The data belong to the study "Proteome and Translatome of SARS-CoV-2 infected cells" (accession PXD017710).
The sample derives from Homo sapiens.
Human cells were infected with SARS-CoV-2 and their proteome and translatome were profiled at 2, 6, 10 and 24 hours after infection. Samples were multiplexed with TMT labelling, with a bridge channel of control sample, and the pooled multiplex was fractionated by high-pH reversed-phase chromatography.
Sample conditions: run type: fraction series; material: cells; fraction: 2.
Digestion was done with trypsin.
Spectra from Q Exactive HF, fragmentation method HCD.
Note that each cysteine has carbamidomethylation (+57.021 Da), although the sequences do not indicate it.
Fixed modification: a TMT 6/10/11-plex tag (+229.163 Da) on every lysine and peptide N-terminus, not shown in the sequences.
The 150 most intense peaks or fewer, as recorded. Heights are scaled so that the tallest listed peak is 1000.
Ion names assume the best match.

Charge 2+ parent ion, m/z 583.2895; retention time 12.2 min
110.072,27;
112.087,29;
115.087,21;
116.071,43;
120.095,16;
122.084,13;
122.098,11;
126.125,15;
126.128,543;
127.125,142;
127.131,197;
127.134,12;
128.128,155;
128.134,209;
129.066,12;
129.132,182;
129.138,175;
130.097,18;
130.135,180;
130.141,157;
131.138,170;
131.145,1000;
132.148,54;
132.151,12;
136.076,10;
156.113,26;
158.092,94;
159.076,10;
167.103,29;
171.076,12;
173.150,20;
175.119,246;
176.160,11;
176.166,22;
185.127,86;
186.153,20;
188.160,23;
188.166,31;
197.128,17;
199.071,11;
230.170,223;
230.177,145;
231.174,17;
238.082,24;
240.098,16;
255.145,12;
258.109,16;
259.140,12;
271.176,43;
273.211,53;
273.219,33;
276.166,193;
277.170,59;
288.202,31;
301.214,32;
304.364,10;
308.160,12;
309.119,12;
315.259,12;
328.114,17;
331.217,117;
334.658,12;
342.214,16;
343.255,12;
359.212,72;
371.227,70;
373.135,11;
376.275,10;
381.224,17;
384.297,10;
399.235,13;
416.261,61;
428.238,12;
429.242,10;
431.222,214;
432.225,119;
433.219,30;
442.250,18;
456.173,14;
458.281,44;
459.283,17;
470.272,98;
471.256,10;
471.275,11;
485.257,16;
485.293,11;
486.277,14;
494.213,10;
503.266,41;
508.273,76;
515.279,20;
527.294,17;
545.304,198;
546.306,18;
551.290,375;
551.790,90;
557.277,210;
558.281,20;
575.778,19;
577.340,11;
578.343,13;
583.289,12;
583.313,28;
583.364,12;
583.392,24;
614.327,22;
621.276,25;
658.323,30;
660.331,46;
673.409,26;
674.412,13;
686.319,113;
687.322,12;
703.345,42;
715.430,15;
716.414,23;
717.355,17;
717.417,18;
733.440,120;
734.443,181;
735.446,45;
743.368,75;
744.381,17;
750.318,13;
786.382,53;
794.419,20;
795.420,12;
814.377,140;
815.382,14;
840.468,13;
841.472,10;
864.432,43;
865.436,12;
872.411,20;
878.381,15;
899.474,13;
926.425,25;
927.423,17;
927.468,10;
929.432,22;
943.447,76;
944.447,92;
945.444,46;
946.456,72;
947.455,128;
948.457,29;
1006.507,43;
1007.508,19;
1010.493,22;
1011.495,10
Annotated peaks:
m/z 175.12: y1 +R
m/z 288.20: y2 +I
m/z 416.26: y3 +Q
m/z 545.30: y4 +E
m/z 660.33: y5 +D
m/z 359.21: b1 +E
m/z 621.28: b3 +M(ox)D
m/z 750.32: b4 +E
m/z 878.38: b5 +Q
m/z 158.09: y1-NH3
m/z 271.18: y2-NH3
m/z 399.24: y3-NH3
m/z 527.29: y4-H2O
m/z 743.37: y6-CH4SO
m/z 442.25: b2-CH4SO
m/z 557.28: b3-CH4SO
m/z 686.32: b4-CH4SO
m/z 814.38: b5-CH4SO
m/z 927.47: b6-CH4SO
m/z 331.22: a1
m/z 551.29: p-CH4SO++
m/z 583.29: p++
m/z 112.09: immonium R-NH3
m/z 230.17: whole tag
m/z 126.13: reporter ion
m/z 126.13: reporter ion
m/z 127.13: reporter ion
m/z 127.13: reporter ion
m/z 127.13: reporter ion
m/z 128.13: reporter ion
m/z 128.13: reporter ion
m/z 129.13: reporter ion
m/z 129.14: reporter ion
m/z 130.14: reporter ion
m/z 130.14: reporter ion
m/z 131.14: reporter ion
m/z 131.15: reporter ion
m/z 132.15: reporter ion M+1
m/z 231.17: whole tag M+1
m/z 546.31: y4 M+1
m/z 551.79: p-CH4SO++ M+1
m/z 558.28: b3-CH4SO M+1
m/z 687.32: b4-CH4SO M+1
m/z 815.38: b5-CH4SO M+1
Best candidate: EM(ox)DEQIR - 99%
PTMs: oxidation on M2; Precursor mass error: -0.3 ppm; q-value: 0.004